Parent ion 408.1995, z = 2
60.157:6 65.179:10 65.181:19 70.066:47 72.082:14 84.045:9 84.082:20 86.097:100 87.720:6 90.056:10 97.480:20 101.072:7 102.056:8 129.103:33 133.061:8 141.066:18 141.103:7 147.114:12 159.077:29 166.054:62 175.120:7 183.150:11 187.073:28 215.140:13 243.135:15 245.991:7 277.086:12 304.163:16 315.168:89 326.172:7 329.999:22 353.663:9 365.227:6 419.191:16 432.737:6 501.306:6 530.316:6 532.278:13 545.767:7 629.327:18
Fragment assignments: 175.120: y_1 +R | 304.163: y_2 +E | 419.191: y_3 +D | 532.278: y_4 +I | 629.327: y_5 +P | 315.168: y_5(2+) | 187.073: b_2 +GE | 159.077: a_2 | 326.172: internal PID | 70.066: immonium P | 84.045: immonium E-18 | 86.097: immonium L/I | 102.056: immonium E
Best candidate: GEPIDER
Confidence: 99%
Modifications: none; Intensity explained: 51%; Backbone bonds with an ion: 5 of 6; Residues the ladder does not order: G1-E2

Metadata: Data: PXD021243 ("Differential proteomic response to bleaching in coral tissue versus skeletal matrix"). The sample: organism: Montipora capitata; material: skeletal matrix; treatment: non-bleached. The protease used was trypsin. Run on Q Exactive, fragmented with HCD.